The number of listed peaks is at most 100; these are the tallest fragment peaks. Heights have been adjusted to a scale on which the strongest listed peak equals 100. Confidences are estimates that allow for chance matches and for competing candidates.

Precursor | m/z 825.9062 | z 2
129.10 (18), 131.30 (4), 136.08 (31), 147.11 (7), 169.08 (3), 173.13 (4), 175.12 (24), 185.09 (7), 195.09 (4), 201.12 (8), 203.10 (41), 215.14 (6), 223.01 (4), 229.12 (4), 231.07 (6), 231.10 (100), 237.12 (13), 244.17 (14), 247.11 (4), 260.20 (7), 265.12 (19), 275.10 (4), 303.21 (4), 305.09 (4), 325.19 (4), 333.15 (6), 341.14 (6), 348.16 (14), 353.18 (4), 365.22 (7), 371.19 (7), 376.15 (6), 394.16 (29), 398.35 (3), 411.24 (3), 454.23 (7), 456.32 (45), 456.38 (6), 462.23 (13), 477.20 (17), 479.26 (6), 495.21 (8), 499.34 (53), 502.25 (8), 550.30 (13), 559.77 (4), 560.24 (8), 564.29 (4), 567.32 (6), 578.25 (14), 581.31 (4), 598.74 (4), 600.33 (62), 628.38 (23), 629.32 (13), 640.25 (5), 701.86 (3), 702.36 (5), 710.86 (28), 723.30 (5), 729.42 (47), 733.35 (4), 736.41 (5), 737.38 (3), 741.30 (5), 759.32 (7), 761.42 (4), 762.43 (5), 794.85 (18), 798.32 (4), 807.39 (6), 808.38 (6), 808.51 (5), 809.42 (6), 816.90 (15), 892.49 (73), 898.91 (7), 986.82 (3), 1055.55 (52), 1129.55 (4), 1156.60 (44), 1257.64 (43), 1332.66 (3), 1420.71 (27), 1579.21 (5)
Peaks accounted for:
mz,ion
147.11,y1+ +K
303.21,y2+ +R
499.34,y4+ +PV
628.38,y5+ +E
729.42,y6+ +T
365.22,y6++
892.49,y7+ +Y
1055.55,y8+ +Y
1156.60,y9+ +T
1257.64,y10+ +T
629.32,y10++
1420.71,y11+ +Y
710.86,y11++
231.10,b2+ +TE
394.16,b3+ +Y
495.21,b4+ +T
759.32,b6+ +TY
129.10,y1-H2O+
701.86,y11-H2O++
376.15,b3-H2O+
477.20,b4-H2O+
578.25,b5-H2O+
741.30,b6-H2O+
203.10,a2+
816.90,p-H2O++
237.12,internal YT-CO
247.11,internal YT-H2O
265.12,internal YT
136.08,Imm-Y
702.36,y11-H2O++ isotope
Possible identities: {"TEYTTYYTEPVRK": 0.99}
Mods: none | Explained intensity: 63% | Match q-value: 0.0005 | Taxon: Psylliodes chrysocephalus | Precursor neutral mass: 1649.798 Da | Residues whose order the peaks leave open: T1-E2, P10-V11

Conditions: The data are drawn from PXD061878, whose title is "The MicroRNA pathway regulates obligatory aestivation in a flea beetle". The sample material stems from Psylliodes chrysocephalus. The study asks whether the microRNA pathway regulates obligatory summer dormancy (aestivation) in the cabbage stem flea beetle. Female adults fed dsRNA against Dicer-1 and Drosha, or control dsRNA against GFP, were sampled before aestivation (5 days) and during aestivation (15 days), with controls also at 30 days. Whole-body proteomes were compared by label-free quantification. Digestion enzyme: trypsin. Fragmentation by HCD; spectra measured on Q Exactive.